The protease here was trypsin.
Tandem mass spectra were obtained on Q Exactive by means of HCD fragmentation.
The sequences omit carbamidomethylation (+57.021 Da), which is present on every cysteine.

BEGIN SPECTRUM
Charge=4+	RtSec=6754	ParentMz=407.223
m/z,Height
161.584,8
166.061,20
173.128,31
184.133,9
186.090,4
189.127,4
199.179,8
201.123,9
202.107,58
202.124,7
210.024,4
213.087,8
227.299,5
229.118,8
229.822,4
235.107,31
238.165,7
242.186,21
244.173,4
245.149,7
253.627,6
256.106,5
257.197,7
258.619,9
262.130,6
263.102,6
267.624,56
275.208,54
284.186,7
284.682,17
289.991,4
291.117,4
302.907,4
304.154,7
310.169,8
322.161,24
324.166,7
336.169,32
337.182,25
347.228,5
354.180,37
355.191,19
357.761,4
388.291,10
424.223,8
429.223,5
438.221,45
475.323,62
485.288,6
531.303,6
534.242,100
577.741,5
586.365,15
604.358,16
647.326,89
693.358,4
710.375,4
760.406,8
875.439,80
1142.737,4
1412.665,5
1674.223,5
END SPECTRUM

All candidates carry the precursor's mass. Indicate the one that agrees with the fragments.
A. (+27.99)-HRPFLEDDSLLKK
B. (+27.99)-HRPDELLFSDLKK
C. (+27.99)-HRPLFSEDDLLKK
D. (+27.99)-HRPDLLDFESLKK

D
b and y ions with a match: 5 for A, 7 for B, 5 for C and 15 for D.

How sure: probable
Fragment ions:
mz,ion
275.208,y2+
388.291,y3+
475.323,y4+
238.165,y4++
202.124,y5+++
166.061,b1+
322.161,b2+
161.584,b2++
534.242,b4+
267.624,b4++
647.326,b5+
324.166,b5++
760.406,b6+
875.439,b7+
438.221,b7++
257.197,y2-H2O+
304.154,b2-H2O+
258.619,b4-H2O++
173.128,internal SL-CO
201.123,internal SL
213.087,internal PD
229.118,internal DL
235.107,internal DF-CO
242.186,internal LK
263.102,internal DF